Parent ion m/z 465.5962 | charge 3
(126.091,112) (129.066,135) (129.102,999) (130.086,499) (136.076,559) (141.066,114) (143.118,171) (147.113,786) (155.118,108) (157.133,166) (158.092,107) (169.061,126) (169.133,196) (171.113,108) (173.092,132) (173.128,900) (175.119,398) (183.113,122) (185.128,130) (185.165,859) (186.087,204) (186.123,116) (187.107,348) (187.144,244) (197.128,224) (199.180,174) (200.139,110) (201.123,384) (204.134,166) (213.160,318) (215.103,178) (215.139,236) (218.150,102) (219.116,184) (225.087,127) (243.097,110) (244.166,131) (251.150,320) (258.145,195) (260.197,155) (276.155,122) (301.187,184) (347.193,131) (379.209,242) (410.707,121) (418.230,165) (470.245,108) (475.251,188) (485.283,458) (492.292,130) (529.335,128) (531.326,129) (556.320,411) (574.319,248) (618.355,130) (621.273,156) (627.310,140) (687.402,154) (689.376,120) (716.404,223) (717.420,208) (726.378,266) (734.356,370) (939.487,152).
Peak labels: 175.119 y1 +R | 186.123 y3^2+ +PV | 485.283 y5 +GG | 556.320 y6 +A | 200.139 b2 +KA | 627.310 b7 | 726.378 b8 +V | 158.092 y1-17 | 183.113 b2-17
Assignment: KAPDGTGVIAGGPVR - confident, 99%
Calculated monoisotopic mass: 1393.7678 Da
Matched intensity: 14%
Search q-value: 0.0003
Measured neutral mass: 1393.767 Da
Order taken from the database: K1-A2, P3-G7, P13-V14

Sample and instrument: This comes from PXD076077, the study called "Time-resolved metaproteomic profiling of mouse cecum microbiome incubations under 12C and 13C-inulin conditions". Proteolytic enzyme: trypsin. Fragmentation was carried out by HCD, with Orbitrap Fusion as the instrument.